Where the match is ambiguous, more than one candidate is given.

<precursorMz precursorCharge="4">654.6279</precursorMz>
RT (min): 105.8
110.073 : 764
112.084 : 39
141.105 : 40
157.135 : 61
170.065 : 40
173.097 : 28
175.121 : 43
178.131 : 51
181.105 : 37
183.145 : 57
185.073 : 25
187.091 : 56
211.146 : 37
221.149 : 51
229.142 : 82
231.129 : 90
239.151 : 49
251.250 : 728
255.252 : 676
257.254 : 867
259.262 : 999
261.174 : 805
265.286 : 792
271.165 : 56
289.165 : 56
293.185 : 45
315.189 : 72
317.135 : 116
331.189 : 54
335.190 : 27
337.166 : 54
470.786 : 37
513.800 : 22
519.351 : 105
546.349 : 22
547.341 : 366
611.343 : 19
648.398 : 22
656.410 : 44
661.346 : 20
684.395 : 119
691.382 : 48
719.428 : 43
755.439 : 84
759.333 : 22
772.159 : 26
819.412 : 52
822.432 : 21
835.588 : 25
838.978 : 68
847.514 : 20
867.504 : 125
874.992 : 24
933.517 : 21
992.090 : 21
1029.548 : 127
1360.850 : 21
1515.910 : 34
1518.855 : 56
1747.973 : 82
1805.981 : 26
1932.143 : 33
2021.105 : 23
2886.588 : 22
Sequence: (+304.21)-EIHALASAGK(+304.21)PLASWTAQR
Est. probability: 99%
Chemical formula: C105[13C]14H193N29[15N]4O32 | Calculated mass: 2614.4840 Da | Precursor mass error: -0.6 ppm | Bonds covered: 11 of 18 | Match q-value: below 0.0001 | Species: Cricetulus griseus | Observed mass: 2614.482 Da | Order not fixed by the main ion series: E1-I2, G9-K10, P11-L12, A13-S14, W15-Q18
Ion assignments:
110.073	imm H
175.121	y1
513.800	b7²⁺
519.351	a2
547.341	b2
648.398	internal SAGK(+304.21)
656.410	a3
661.346	y5
684.395	b3
755.439	b4
819.412	y7
838.978	y13²⁺
1029.548	y9
1518.855	y11
1747.973	y14

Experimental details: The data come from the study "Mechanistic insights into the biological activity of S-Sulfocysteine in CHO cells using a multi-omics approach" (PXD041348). In terms of species, the sample is from Cricetulus griseus. Sample conditions: run type: fraction series; strain: CHO-K1 GS; material: cells; extract: tryptic peptides, high pH reversed-phase fraction; fraction: fraction 4. The digest was prepared with trypsin. For these measurements the instrument was timsTOF Pro.